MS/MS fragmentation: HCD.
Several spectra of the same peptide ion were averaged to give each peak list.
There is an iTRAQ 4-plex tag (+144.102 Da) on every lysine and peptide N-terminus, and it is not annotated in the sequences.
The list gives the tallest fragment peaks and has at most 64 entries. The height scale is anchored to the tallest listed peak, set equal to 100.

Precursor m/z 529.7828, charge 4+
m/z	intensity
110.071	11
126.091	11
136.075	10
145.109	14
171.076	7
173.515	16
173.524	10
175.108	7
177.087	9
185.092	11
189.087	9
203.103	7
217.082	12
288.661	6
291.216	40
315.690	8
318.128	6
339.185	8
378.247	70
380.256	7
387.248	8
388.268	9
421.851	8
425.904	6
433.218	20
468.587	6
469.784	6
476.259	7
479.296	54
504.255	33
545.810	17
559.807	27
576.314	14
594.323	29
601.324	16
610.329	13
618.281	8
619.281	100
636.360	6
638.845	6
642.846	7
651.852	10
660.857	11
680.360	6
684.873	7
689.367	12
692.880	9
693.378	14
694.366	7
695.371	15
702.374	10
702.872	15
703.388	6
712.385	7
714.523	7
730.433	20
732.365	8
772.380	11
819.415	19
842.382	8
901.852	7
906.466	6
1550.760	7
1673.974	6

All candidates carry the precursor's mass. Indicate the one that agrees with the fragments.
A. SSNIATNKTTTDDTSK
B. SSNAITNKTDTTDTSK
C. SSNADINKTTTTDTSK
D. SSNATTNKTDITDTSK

Answer: C (SSNADINKTTTTDTSK). The counts of b and y ions that match are 7 for A, 10 for B, 14 for C and 8 for D.

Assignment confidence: 99%
Fragment matches:
145.109,whole tag
171.076,internal TS-H2O
175.108,internal TT-CO
185.092,internal TT-H2O
189.087,internal TS
203.103,internal TT
217.082,internal TD
288.661,y4-H2O++
291.216,y1+
318.128,internal TTD
339.185,y5-H2O++
378.247,y2+
387.248,internal NK
433.218,b3+
476.259,a4+
479.296,y3+
504.255,b4+
559.807,b8++
576.314,y4-H2O+
594.323,y4+
601.324,b9-H2O++
610.329,b9++
619.281,b5+
651.852,b10-H2O++
660.857,b10++
692.880,y10++
693.378,y10++ isotope
695.371,y5+
702.374,b11-H2O++
702.872,b11-NH3++
732.365,b6+
819.415,b13++